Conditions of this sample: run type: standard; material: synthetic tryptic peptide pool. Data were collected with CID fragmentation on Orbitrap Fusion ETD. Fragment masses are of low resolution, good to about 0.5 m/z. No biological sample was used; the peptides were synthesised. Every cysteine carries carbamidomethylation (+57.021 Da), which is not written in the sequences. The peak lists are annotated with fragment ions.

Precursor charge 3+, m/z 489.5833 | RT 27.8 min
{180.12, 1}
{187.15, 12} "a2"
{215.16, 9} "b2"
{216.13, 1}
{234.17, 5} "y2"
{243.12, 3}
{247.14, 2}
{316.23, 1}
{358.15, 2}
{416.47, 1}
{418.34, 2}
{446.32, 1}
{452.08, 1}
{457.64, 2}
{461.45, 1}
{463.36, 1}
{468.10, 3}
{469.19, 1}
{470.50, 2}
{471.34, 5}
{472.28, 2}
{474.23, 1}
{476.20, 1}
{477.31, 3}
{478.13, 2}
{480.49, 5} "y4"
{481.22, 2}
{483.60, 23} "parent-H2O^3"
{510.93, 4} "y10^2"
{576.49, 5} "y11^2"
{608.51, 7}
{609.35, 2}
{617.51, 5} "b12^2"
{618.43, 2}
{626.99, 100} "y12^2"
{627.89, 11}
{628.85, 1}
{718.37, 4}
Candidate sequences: {"TITMGQGGIKMDSK": "99%"}
Theoretical neutral mass: 1465.7269 Da
Intensity explained: 71%